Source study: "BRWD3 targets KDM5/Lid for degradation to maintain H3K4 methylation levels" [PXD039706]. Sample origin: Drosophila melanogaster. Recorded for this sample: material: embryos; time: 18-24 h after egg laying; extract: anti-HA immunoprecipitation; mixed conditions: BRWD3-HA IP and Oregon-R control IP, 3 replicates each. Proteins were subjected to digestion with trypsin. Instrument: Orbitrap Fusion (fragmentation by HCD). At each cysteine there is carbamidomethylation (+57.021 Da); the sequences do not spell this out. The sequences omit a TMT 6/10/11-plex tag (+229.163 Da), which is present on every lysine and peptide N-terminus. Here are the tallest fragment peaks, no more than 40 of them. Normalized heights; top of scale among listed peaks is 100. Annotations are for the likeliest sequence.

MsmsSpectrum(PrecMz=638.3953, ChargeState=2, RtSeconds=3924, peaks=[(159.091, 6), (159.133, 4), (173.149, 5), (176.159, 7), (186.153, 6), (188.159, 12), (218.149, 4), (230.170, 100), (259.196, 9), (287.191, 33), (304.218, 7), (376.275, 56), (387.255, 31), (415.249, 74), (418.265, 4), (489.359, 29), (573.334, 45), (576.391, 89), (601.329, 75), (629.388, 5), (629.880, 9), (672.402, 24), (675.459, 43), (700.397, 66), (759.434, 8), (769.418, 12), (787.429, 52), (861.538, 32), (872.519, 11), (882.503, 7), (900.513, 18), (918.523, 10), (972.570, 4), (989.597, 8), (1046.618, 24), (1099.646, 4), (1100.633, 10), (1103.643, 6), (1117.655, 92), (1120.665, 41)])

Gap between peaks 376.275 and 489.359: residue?
With a residue mass of 113.084, leucine or isoleucine (L/I) matches the gap of 113.084.

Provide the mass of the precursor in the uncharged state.
A neutral mass of 1274.776 Da follows from (m/z − 1.00728) × 2.

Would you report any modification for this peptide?
Nope.

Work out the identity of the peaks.
Imm-W (159.09) | intact tag (230.17) | a1 (259.20) | b1 (287.19) | y1 (376.28) | a2 (387.26) | b2 (415.25) | y2 (489.36) | a3 (573.33) | y3 (576.39) | b3 (601.33) | precursor-H2O^2 (629.39) | precursor-NH3^2 (629.88) | a4 (672.40) | y4 (675.46) | b4 (700.40) | a5 (759.43) | b5-H2O (769.42) | b5 (787.43) | y5 (861.54) | a6 (872.52) | b6-H2O (882.50) | b6 (900.51) | y6-NH3 (972.57) | y6 (989.60)

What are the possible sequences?
GQWVSLK - 0.99